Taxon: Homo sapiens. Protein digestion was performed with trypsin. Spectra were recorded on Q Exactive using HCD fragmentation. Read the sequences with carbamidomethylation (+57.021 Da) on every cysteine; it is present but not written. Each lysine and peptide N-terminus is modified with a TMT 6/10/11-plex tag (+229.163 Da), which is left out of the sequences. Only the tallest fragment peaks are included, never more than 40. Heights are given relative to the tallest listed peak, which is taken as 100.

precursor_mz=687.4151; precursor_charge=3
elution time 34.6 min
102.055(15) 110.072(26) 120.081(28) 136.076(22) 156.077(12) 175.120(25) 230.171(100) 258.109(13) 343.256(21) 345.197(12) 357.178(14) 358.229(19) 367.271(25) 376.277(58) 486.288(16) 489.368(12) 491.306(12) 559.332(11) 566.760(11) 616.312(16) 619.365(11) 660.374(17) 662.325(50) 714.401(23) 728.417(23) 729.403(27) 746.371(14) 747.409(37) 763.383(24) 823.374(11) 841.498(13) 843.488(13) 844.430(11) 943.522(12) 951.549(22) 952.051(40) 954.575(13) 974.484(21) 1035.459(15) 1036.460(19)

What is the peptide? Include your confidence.
QQLELLEEDKK (99%)

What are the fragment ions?
ion	m/z
y1	376.277
y2++	367.271
b1	358.229
b2	486.288
b4	728.417
b5	841.498
b6	954.575
y10-NH3++	843.488
imm(E)	102.055
tag ion	230.171

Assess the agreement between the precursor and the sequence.
Theory gives m/z 687.4117; the error is then +4.9 ppm.

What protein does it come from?
Shootin-1 (SHTN1, A0MZ66), residues 308 to 318.

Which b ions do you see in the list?
b1, b2, b4, b5 and b6.